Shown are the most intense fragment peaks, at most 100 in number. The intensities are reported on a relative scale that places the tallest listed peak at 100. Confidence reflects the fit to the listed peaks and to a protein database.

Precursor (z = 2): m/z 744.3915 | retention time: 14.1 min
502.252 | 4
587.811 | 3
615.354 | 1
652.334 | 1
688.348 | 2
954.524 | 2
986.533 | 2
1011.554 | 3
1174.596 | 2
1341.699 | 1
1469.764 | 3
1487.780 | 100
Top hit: LAEYGPNKLPEEK
Confidence: 90%
Modifications: none
Molecular formula: C67H106N16O22
Precursor error: +1.1 ppm
Share of listed intensity explained: 94%
Backbone bonds with an ion: 5 of 12
Residues whose order the peaks leave open: L1-A2, P6-L9, P10-K13
Peak assignments: 502.252 (y(4)) | 954.524 (y(8)) | 1011.554 (y(9)) | 1174.596 (y(10)) | 587.811 (y(10)^2) | 652.334 (y(11)^2) | 986.533 (b(9)) | 1487.780 (prec)

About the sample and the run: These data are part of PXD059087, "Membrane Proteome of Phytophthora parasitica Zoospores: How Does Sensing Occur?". The sample was prepared from Phytophthora nicotianae. The sample: material: zoospore flagella membrane fraction; time: zoospore stage; medium: V8 liquid medium, then 2% water agar for 7 days, zoospores released in water; extract: membrane-enriched (Mem-PER), SDS-PAGE gel band in-gel tryptic digest. Digestion was done with trypsin. The mass spectrometer was timsTOF Pro.